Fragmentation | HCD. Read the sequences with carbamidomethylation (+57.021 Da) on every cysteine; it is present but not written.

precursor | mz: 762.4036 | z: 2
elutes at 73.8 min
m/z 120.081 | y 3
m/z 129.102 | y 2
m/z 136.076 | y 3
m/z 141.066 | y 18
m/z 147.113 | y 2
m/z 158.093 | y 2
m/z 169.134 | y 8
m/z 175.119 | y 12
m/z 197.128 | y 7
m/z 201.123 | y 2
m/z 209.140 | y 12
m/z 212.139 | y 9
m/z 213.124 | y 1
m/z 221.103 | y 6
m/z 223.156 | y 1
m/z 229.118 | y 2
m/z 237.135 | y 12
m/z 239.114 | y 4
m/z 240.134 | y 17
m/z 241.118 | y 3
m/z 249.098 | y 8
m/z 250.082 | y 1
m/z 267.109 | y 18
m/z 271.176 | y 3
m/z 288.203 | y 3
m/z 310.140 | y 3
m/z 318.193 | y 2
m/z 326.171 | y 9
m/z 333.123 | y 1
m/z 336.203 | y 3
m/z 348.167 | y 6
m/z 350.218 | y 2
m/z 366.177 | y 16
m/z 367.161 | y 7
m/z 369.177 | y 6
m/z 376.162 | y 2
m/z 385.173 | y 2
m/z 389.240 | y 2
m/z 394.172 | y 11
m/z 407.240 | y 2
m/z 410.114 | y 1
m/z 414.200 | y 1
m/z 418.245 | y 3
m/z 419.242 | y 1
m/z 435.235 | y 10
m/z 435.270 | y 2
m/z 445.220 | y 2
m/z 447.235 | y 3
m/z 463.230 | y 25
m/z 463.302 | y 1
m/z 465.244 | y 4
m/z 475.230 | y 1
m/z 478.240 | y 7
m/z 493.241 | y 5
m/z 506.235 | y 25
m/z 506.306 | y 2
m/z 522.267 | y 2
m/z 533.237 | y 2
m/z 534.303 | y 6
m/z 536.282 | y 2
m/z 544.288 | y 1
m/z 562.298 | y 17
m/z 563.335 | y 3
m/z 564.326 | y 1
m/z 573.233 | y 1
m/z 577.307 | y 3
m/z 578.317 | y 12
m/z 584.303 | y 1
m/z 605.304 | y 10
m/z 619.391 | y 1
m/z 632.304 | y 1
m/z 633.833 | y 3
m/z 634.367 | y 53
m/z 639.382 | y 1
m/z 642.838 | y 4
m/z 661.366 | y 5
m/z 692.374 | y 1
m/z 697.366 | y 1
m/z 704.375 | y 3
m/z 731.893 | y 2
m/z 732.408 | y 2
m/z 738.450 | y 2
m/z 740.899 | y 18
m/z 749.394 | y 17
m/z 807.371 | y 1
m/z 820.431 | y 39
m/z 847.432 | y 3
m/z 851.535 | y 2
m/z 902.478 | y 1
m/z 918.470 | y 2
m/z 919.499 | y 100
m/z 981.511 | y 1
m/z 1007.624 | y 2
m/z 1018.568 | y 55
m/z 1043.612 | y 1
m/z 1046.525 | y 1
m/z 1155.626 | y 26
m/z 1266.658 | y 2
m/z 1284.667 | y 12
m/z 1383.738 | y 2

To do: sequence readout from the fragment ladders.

From precursor m/z 762.4036 and charge 2+, the neutral mass comes to 1522.793 Da.

y series, C-terminal end first, starting from the mass of water plus a proton (19.018):
y1 175.119: +156.101 = R
y2 288.203: +113.084 = L/I
y3 435.270: +147.067 = F
y4 506.306: +71.036 = A
y5 563.335: +57.029 = G
y6 634.367: +71.032 = A
y7 749.394: +115.027 = D
y8 820.431: +71.037 = A
y9 919.499: +99.068 = V
y10 1018.568: +99.069 = V
y11 1155.626: +137.058 = H
y12 1284.667: +129.041 = E
y13 1383.738: +99.071 = V
Beyond the last y ion, up to the whole peptide (MH+): 140.06 = P with the terminal +43.01

b ladder from the N-terminus, baseline proton = 1.007:
b1 141.066: +140.059 = P with the terminal +43.01
b2 240.134: +99.068 = V
b3 369.177: +129.043 = E
b4 506.235: +137.058 = H
b5 605.304: +99.069 = V
b6 704.375: +99.071 = V

For the matched peptide, (+43.01)-PVEHVVADAGAFLR, the calculated mass is 1522.789 Da. Telling L from I takes more than these masses.

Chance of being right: 99%
Peak labels: 120.081 [imm(F)]; 141.066 [b1+]; 158.093 [y1-NH3+]; 175.119 [y1+]; 201.123 [internal-VE-CO]; 209.140 [internal-HV-CO]; 212.139 [a2+]; 229.118 [internal-VE]; 237.135 [internal-HV]; 239.114 [internal-EH-CO]; 240.134 [b2+]; 249.098 [internal-EH-H2O]; 267.109 [internal-EH]; 271.176 [y2-NH3+]; 288.203 [y2+]; 336.203 [internal-HVV]; 348.167 [internal-VEH-H2O]; 366.177 [internal-VEH]; 369.177 [b3+]; 407.240 [internal-HVVA]; 418.245 [y3-NH3+]; 435.270 [y3+]; 465.244 [internal-VEHV]; 478.240 [a4+]; 506.235 [b4+]; 506.306 [y4+]; 563.335 [y5+]; 577.307 [a5+]; 578.317 [y11++]; 605.304 [b5+]; 633.833 [y12-H2O++]; 634.367 [y6+]; 642.838 [y12++]; 692.374 [y13++]; 704.375 [b6+]; 749.394 [y7+]; 820.431 [y8+]; 902.478 [y9-NH3+]; 919.499 [y9+]; 1018.568 [y10+]; 1155.626 [y11+]; 1266.658 [y12-H2O+]; 1284.667 [y12+]; 1383.738 [y13+]